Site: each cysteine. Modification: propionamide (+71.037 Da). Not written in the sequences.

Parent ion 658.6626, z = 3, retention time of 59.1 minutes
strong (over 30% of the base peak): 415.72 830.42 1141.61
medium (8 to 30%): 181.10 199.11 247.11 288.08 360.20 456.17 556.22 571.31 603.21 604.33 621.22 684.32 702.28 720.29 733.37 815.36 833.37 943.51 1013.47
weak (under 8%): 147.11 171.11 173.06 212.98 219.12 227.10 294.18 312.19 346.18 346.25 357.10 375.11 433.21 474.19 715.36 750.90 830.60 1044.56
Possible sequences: {"N(deam)GDSVM(ox)VLPTIPEEEAKK": "secure, 99%"}
Molecular formula: C84H140N20O32S; Error: -0.2 ppm; Intensity explained: 98%; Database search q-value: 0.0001; Protein: Peroxiredoxin-6 (PRDX6, O77834); Residues: 183-200; Organism: Bos taurus; Neutral mass: 1972.966 Da; Order not fixed by the main ion series: N1-G2, A16-K17
Peak labels: y1 (147.11) | int PT-28 (171.11) | b2 (173.06) | int PT-18 (181.10) | int PT (199.11) | int VM(ox)-28 (219.12) | int PE (227.10) | int VM(ox) (247.11) | b3 (288.08) | int LPT-18 (294.18) | int LPT (312.19) | int VM(ox)V (346.18) | y3 (346.25) | b4-18 (357.10) | int M(ox)VL (360.20) | b4 (375.11) | y7(2+) (415.72) | int SVM(ox)V (433.21) | b5-18 (456.17) | b5 (474.19) | int PEEEA (556.22) | y10(2+) (571.31) | b6-18 (603.21) | y5 (604.33) | b6 (621.22) | int PEEEAK (684.32) | b7-18 (702.28) | y6-18 (715.36) | b7 (720.29) | y6 (733.37) | y13(2+) (750.90) | b8-18 (815.36) | y7 (830.42) | b8 (833.37) | y8 (943.51) | b10-18 (1013.47) | y9 (1044.56) | y10 (1141.61)

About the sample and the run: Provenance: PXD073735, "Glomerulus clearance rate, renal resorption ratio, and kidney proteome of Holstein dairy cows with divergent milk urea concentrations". The analysed material came from Bos taurus. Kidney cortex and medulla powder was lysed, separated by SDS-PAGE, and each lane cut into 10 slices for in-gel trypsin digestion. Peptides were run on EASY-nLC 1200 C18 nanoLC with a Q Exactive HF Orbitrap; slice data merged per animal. Recorded for this sample: strain: German Holstein; material: kidney cortex and medulla; medium: total mixed ration, 15% crude protein. Protease for the digest: trypsin. MS used: Q Exactive HF.